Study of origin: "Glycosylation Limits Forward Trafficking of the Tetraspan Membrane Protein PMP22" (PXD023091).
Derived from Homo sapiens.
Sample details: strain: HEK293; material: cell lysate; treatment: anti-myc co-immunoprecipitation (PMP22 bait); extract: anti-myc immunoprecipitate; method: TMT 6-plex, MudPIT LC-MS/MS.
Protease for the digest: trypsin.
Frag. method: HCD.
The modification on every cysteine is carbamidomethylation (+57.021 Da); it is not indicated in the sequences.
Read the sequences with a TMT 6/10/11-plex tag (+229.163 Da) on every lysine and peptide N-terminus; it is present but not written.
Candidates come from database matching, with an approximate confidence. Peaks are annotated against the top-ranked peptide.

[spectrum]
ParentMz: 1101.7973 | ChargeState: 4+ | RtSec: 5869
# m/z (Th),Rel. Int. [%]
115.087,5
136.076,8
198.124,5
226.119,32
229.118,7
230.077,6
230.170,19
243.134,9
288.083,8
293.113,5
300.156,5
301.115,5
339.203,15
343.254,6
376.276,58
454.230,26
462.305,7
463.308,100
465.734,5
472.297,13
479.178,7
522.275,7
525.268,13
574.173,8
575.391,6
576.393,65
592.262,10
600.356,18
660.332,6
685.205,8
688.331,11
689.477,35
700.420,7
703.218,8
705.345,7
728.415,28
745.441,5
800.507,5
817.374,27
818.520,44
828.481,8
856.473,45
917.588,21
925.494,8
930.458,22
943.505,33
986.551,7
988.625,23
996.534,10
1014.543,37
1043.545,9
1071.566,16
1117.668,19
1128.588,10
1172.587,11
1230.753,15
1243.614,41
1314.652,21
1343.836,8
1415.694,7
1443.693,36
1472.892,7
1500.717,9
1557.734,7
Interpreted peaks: 136.076 = imm. Y | 198.124 = internal PQ-CO | 226.119 = internal PQ | 229.118 = internal EV | 230.077 = internal GGD | 230.170 = whole tag | 243.134 = internal EL | 288.083 = internal GDD | 293.113 = internal YE | 300.156 = internal IDA | 301.115 = internal AGGD | 339.203 = internal PQI | 343.254 = b1 | 376.276 = y1 | 454.230 = internal EVPQ | 463.308 = y2 | 472.297 = b2 | 479.178 = internal DAYE | 525.268 = internal PQIDA | 576.393 = y3 | 600.356 = b3 | 688.331 = internal PQIDAY | 689.477 = y4 | 700.420 = a4 | 728.415 = b4 | 800.507 = y5-H2O | 818.520 = y5 | 828.481 = a5 | 856.473 = b5 | 917.588 = y6 | 925.494 = b6-H2O | 943.505 = b6 | 986.551 = a7 | 988.625 = y7 | 996.534 = b7-H2O | 1014.543 = b7 | 1071.566 = b8 | 1117.668 = y8 | 1128.588 = b9 | 1230.753 = y9 | 1243.614 = b10 | 1314.652 = b11 | 1343.836 = y10 | 1415.694 = a12 | 1443.693 = b12 | 1472.892 = y11 | 1500.717 = b13 | 1557.734 = b14
Hits:
1) LEQQQSAGGDAEGGGDDGDEVPQIDAYELLEAVEILSK (99%)
Chemical formula: C182[13C]8H301N45[15N]2O72 | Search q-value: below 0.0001 | Organism: Homo sapiens | Observed mass: 4403.160 Da | Stretches of unproven order: G15-Y27